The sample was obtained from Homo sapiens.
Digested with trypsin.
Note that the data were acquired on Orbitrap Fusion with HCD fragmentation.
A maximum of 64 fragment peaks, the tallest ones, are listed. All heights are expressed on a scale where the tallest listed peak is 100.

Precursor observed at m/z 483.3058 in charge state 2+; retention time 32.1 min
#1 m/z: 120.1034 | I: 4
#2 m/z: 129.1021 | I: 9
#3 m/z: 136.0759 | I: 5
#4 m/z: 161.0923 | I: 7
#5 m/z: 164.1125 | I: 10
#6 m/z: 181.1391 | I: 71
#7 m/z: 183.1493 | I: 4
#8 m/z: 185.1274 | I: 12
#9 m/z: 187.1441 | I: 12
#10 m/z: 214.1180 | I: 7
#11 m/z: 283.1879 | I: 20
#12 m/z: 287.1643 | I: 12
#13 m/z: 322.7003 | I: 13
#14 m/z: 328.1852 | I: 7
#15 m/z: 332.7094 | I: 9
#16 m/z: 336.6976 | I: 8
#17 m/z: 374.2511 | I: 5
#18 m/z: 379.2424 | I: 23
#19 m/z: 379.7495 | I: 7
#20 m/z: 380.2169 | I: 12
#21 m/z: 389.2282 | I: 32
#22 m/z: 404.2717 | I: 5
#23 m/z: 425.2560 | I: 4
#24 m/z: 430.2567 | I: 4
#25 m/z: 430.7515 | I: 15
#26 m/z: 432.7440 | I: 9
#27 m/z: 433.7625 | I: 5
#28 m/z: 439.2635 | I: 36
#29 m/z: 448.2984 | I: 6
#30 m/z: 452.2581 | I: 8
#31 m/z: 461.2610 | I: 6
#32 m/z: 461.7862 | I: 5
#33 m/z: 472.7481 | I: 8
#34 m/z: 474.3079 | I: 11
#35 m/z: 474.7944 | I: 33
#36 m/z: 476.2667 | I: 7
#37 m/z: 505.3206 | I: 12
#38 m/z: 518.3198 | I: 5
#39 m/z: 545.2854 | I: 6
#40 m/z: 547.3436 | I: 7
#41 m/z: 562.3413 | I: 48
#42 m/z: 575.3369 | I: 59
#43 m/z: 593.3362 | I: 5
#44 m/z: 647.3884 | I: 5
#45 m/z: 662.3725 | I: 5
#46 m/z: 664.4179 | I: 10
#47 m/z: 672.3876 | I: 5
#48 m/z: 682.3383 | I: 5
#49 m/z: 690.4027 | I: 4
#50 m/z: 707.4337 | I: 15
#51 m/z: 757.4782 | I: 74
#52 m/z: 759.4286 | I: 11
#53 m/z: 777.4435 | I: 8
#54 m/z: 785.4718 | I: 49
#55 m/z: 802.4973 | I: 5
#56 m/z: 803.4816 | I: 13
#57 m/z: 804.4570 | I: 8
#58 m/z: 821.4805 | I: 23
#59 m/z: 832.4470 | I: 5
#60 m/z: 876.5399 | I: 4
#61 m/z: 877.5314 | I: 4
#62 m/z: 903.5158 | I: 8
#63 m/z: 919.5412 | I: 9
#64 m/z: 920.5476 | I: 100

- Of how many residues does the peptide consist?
  A total of 9 residues.

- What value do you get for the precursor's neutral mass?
  That works out to 964.597 Da: (m/z − 1.00728) × 2.

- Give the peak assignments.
  181.14: y1
448.30: y4
803.48: y8
575.34: b6
672.39: b7
336.70: b7^2+
785.47: b8
164.11: y1-NH3
374.25: y3-NH3
328.19: b7-NH3^2+
547.34: a6
757.48: a8
474.79: p-NH3^2+

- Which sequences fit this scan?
  #1 R[Label:13C(6)]QGGLGPIR[Label:13C(6)] (confidence 98%)

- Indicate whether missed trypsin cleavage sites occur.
  No site was missed.

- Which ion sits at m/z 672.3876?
  m/z 672.3876: b7, the first 7 residues (RQGGLGP), charge 1+.